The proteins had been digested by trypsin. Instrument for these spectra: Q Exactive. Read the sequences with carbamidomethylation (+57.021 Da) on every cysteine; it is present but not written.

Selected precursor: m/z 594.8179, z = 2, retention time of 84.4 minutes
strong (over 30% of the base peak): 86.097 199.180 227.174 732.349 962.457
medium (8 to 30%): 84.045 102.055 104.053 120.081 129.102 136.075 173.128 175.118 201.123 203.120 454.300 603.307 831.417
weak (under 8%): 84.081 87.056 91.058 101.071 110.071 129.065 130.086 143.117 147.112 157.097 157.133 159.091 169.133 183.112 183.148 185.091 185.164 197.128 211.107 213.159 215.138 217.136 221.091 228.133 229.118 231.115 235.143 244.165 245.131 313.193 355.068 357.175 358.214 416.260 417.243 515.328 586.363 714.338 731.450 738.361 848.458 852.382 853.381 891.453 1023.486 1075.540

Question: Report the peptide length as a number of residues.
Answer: Its length is 10 residues.

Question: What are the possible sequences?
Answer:
* LLMVEGELER [0.99]

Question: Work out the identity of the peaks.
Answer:
y1: 175.118
y3: 417.243
y5: 603.307
y6: 732.349
y7: 831.417
y8: 962.457
y9: 1075.540
b2: 227.174
b3: 358.214
y6-H2O: 714.338
a2: 199.180
internal VE-CO: 201.123
internal MV-CO: 203.120
internal VE-H2O: 211.107
internal LM-CO: 217.136
internal VE: 229.118
internal MV: 231.115
internal LM: 245.131
imm(E-H2O): 84.045
imm(L/I): 86.097
imm(E): 102.055
imm(M): 104.053

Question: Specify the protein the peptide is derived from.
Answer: Tropomyosin alpha-3 chain-like (LOC115581997, A0A671UX99), residues 134 to 143.